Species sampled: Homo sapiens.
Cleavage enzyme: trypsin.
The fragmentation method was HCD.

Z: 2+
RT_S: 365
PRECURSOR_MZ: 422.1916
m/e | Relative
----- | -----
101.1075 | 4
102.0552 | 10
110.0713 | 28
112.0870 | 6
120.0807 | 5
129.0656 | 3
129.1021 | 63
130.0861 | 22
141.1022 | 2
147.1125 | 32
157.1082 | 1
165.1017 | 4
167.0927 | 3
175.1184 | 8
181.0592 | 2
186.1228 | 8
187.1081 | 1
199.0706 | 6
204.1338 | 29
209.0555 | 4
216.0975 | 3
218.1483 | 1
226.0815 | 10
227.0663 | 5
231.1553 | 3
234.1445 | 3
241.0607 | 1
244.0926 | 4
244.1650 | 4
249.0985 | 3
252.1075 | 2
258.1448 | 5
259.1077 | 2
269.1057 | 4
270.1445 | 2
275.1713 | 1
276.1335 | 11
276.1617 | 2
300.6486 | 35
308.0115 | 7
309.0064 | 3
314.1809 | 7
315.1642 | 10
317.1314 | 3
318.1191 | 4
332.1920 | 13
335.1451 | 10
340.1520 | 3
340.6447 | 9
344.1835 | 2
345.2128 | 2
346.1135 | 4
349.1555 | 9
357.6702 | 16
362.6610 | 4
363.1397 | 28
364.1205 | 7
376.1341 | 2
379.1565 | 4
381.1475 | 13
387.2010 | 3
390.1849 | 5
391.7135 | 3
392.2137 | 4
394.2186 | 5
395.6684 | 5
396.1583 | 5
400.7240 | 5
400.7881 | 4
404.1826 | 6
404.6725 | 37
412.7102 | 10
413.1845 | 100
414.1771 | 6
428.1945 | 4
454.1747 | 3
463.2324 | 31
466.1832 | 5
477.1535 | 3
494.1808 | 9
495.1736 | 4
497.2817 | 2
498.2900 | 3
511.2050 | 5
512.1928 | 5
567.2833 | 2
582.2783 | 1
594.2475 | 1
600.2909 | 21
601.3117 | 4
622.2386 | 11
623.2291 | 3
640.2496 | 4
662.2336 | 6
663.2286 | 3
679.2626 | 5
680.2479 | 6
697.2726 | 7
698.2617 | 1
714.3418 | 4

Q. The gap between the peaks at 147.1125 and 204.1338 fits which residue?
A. Taking the difference yields 57.0213, in agreement with glycine (G), residue mass 57.0215.

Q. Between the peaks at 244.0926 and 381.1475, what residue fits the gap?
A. gap=137.0549; residue=histidine (H); residue mass=137.0589

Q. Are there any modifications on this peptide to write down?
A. No reportable modification.

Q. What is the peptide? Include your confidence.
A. ENHMQGK (high, 99%)

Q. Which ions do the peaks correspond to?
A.
  147.11 y(1)
  204.13 y(2)
  332.19 y(3)
  463.23 y(4)
  600.29 y(5)
  300.65 y(5)^2+
  357.67 y(6)^2+
  244.09 b(2)
  381.15 b(3)
  512.19 b(4)
  640.25 b(5)
  697.27 b(6)
  129.10 y(1)-H2O
  130.09 y(1)-NH3
  186.12 y(2)-H2O
  187.11 y(2)-NH3
  314.18 y(3)-H2O
  315.16 y(3)-NH3
  349.16 y(6)-NH3^2+
  226.08 b(2)-H2O
  227.07 b(2)-NH3
  363.14 b(3)-H2O
  364.12 b(3)-NH3
  494.18 b(4)-H2O
  622.24 b(5)-H2O
  623.23 b(5)-NH3
  679.26 b(6)-H2O
  680.25 b(6)-NH3
  102.06 a(1)
  216.10 a(2)
  413.18 precursor-H2O^2+
  252.11 internal-NH
  269.11 internal-HM
  511.21 internal-NHMQ
  101.11 immonium K
  110.07 immonium H

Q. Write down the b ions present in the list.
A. b2, b3, b4, b5 and b6.

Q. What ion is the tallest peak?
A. The annotation at m/z 413.1845 is precursor-H2O^2+, which stands for the whole peptide after loss of water.

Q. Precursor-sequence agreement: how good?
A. Calculated m/z 422.1925 implies an error of -2.2 ppm.

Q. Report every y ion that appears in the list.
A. y1, y2, y3, y4, y5 and y6.